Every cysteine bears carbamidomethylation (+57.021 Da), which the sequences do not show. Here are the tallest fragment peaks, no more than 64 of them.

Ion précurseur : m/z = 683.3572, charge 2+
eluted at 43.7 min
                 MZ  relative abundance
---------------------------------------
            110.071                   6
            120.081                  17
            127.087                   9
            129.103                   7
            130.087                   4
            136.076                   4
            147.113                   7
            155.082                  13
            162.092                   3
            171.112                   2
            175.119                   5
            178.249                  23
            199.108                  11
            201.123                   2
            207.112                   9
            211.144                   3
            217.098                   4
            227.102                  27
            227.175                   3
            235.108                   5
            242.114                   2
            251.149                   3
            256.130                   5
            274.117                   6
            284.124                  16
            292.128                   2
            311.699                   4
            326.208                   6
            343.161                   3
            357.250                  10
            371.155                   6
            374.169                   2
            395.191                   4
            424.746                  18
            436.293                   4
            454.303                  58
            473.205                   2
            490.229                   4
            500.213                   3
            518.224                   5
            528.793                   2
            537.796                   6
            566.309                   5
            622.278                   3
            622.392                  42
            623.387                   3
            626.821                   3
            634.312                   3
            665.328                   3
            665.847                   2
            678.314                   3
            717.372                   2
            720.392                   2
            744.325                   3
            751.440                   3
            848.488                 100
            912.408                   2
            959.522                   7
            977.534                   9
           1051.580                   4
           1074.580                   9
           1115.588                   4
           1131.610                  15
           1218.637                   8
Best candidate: FSGPEPEPAPPLK - firm, 99%
Modifications: none; Elemental formula: C64H96N14O19; Calculated monoisotopic mass: 1364.6976 Da; Mass error: +1.6 ppm; Intensity explained: 82%; Cleavages seen: 10 of 12; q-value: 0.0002; Measured neutral mass: 1364.700 Da; Order taken from the database: P8-A9, P11-L12
Peak assignments:
immonium F 120.081
int GP-CO 127.087
y1-H2O 129.103
y1-NH3 130.087
y1 147.113
int GP 155.082
int PE-CO 199.108
a2 207.112
int PL 211.144
b2-H2O 217.098
int PE 227.102
b2 235.108
int SGP 242.114
b3-H2O 274.117
int GPE 284.124
b3 292.128
y6 2+ 311.699
y3 357.250
int SGPE 371.155
int PEPA 395.191
y8 2+ 424.746
y4-H2O 436.293
y4 454.303
a5 490.229
b5-H2O 500.213
b5 518.224
y10-H2O 2+ 528.793
y10 2+ 537.796
y11 2+ 566.309
y6 622.392
b7 744.325
y7 751.440
y8 848.488
b9 912.408
y9-H2O 959.522
y9 977.534
y10 1074.580
y11 1131.610
y12 1218.637

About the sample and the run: The biological source of the sample is Moorella thermoacetica ATCC 39073. Sample details: strain: ATCC 39073. Protease: trypsin. Spectra were acquired by HCD fragmentation; the instrument was Orbitrap Fusion Lumos.